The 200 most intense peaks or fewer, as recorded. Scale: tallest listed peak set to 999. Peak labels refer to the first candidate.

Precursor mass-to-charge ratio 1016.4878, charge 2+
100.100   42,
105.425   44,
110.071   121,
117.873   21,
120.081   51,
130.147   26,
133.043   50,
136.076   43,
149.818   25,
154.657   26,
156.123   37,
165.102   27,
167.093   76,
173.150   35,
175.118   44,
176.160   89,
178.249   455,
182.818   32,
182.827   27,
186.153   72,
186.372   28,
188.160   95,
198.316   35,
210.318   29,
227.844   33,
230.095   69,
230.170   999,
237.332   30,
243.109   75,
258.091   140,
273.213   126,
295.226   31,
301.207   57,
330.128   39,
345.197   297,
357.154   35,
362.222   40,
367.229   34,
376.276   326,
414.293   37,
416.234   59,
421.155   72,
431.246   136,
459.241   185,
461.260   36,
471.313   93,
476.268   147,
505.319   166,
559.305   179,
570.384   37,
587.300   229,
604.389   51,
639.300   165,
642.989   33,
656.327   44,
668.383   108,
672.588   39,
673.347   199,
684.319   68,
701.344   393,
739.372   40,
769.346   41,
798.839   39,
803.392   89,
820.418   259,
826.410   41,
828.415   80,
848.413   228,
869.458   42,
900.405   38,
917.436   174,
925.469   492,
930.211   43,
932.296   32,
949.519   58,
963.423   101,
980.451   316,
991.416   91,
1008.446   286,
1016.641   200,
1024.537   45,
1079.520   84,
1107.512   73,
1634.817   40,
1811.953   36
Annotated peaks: 120.081 imm. F, 130.147 tag reporter, 133.043 imm. C(cam), 136.076 imm. Y, 230.170 cleaved tag, 345.197 b1, 357.154 int. NQN, 376.276 y1, 421.155 int. PC[+57.0215]Y, 431.246 a2, 459.241 b2, 505.319 y2, 559.305 a3, 587.300 b3, 668.383 y3, 673.347 a4, 684.319 b4-NH3, 701.344 b4, 820.418 a5, 828.415 y4, 848.413 b5, 925.469 y5, 980.451 a6, 991.416 b6-NH3, 1008.446 b6, 1024.537 y6, 1079.520 a7, 1107.512 b7
Proposed peptides: {"[+229.1629]-DNQNFC[+57.0215]VPC[+57.0215]YEK[+229.1629]": 0.99}
Modifications: a TMT 6/10/11-plex tag on the N-terminus, carbamidomethylation on C6, carbamidomethylation on C9 and a TMT 6/10/11-plex tag on K12
Chemical formula: C82[13C]8H136N20[15N]2O27S2
Theoretical neutral mass: 2030.9596 Da
Precursor error: +0.7 ppm
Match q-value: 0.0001
Protein: Four and a half LIM domains protein 2 (FHL2, Q14192)
Order taken from the database: none

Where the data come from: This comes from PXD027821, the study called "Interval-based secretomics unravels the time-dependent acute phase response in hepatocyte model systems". Sample source (organism): Homo sapiens. Experimental condition: material: secretome (cell culture supernatant). Cleaved with trypsin. Instrument: Q Exactive.